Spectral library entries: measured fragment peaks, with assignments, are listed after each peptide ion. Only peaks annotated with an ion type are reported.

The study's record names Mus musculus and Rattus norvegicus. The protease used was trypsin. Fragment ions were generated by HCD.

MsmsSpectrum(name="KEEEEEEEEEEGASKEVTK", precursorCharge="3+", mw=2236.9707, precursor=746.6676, mz=np.array([102.056, 129.103, 130.087, 147.114, 187.071, 216.136, 230.151, 231.099, 240.135, 241.083, 241.121, 248.162, 258.145, 259.094, 347.229, 370.124, 381.722, 387.190, 388.138, 410.235, 458.263, 465.748, 474.756, 476.274, 498.216, 516.232, 517.182, 530.268, 539.277, 594.794, 604.370, 627.261, 645.274, 668.320, 691.399, 723.828, 732.841, 740.669, 740.992, 756.301, 762.437, 774.317, 797.371, 819.460, 861.885, 885.349, 886.333, 903.361, 926.407, 930.492, 937.376, 946.387, 948.502, 981.921, 990.931, 995.923, 1014.398, 1015.370, 1032.400, 1046.444, 1055.454, 1077.546, 1143.442, 1161.454, 1206.573, 1290.484, 1335.628]), rel=np.array([100, 89, 24, 33, 5, 7, 6, 11, 22, 35, 6, 34, 11, 51, 11, 21, 6, 7, 18, 33, 4, 18, 14, 14, 7, 7, 9, 17, 12, 9, 12, 11, 19, 6, 35, 6, 8, 21, 33, 10, 20, 28, 5, 90, 7, 8, 7, 42, 14, 9, 7, 9, 49, 12, 21, 12, 13, 6, 54, 15, 24, 27, 8, 38, 11, 17, 7]), annotation=["imm. E", "y1-H2O", "y1-NH3", "y1", "internal EG", "internal SK", "a2", "internal EE-CO", "b2-H2O", "internal EE-H2O", "b2-NH3", "y2", "b2", "internal EE", "y3", "internal EEE-H2O", "y7²⁺", "b3", "internal EEE", "y8²⁺", "y4-H2O", "y9-H2O²⁺", "y9²⁺", "y4", "b4-H2O", "b4", "internal EEEE", "y10-H2O²⁺", "y10²⁺", "y11-H2O²⁺", "y5", "b5-H2O", "b5", "y12²⁺", "y6", "y13-H2O²⁺", "y13²⁺", "precursor-H2O³⁺", "precursor-NH3³⁺", "b6-H2O", "y7", "b6", "y14²⁺", "y8", "y15²⁺", "b7-H2O", "b7-NH3", "b7", "y16²⁺", "y9-H2O", "b16-H2O²⁺", "b16²⁺", "y9", "y17-H2O²⁺", "y17²⁺", "b17²⁺", "b8-H2O", "b8-NH3", "b8", "b18²⁺", "y18²⁺", "y10", "b9-H2O", "b9", "y11", "b10", "y12"])
Reliability: 99%

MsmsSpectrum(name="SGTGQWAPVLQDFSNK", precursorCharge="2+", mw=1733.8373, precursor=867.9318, mz=np.array([101.072, 120.082, 129.103, 130.087, 147.114, 159.093, 228.099, 246.109, 261.157, 269.125, 285.121, 287.137, 310.214, 348.190, 357.179, 372.167, 413.181, 431.189, 438.273, 495.262, 524.282, 524.780, 589.277, 599.266, 610.286, 617.272, 670.297, 688.309, 721.319, 738.347, 851.429, 1047.553, 1048.553, 1118.588, 1119.594, 1304.667, 1305.667]), rel=np.array([11, 15, 22, 6, 14, 15, 6, 10, 8, 5, 17, 10, 6, 13, 7, 8, 20, 11, 11, 20, 4, 5, 6, 10, 21, 9, 11, 17, 8, 15, 28, 91, 100, 34, 40, 13, 20]), annotation=["imm. Q", "imm. F", "y1-H2O", "y1-NH3", "y1", "imm. W", "b3-H2O", "b3", "y2", "internal TGQ-H2O", "b4-H2O", "internal TGQ", "internal PVL", "y3", "internal LQD", "internal GQW", "b5-H2O", "b5", "internal PVLQ", "y4", "y9²⁺", "y9²⁺ M+1", "a6", "b6-H2O", "y5", "b6", "b7-H2O", "b7", "y6-NH3", "y6", "y7", "y9", "y9 M+1", "y10", "y10 M+1", "y11", "y11 M+1"])
Reliability: 99%

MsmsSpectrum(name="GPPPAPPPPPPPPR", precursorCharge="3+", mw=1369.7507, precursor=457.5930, mz=np.array([112.087, 127.087, 155.082, 157.109, 158.093, 175.120, 252.136, 266.152, 282.170, 330.696, 352.200, 363.207, 369.226, 379.221, 392.232, 420.227, 427.749, 466.278, 476.276, 517.278, 546.307, 563.332, 586.333, 608.845, 614.332, 660.386, 757.440, 854.493, 951.547]), rel=np.array([12, 54, 35, 12, 14, 100, 9, 10, 15, 22, 7, 10, 12, 23, 6, 80, 16, 51, 18, 68, 7, 89, 6, 12, 30, 59, 44, 19, 8]), annotation=["imm. R-NH3", "a2", "b2", "y1-H2O", "y1-NH3", "y1", "b3", "internal PPA", "y5²⁺", "y6²⁺", "y3-NH3", "internal PPPA", "y3", "y7²⁺", "a5", "b5", "y8²⁺", "y4", "y9²⁺", "b6", "y5-NH3", "y5", "a7", "y12²⁺", "b7", "y6", "y7", "y8", "y9"])
Reliability: 99%